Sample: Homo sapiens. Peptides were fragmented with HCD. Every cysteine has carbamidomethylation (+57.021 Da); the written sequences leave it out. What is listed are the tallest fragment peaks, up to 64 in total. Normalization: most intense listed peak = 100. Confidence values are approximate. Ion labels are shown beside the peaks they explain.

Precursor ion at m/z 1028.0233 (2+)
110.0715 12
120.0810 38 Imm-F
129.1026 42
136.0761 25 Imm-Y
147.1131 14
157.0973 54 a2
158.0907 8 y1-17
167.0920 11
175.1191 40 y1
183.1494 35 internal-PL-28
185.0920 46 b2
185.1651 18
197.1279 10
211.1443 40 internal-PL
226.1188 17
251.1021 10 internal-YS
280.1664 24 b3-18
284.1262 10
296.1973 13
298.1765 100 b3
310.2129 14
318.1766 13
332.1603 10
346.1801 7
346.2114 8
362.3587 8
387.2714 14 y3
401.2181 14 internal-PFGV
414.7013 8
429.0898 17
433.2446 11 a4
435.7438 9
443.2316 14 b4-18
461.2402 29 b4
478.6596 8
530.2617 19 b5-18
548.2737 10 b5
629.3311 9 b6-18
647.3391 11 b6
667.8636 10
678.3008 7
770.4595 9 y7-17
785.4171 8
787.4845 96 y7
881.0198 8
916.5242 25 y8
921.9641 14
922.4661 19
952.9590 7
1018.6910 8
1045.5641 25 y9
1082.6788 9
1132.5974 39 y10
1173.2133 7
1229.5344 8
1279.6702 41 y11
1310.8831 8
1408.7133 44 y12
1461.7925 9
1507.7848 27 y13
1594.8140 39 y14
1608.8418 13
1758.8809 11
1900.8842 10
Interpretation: SPLYSVEFSEEPFGVIVR - firm, 99%
Elemental formula: C96H143N21O29 | Protein: Lysosomal alpha-glucosidase (GAA, P10253) | Protein positions: 206-223 | Precursor neutral mass: 2054.032 Da | Stretches of unproven order: S1-P2, P12-V15, I16-V17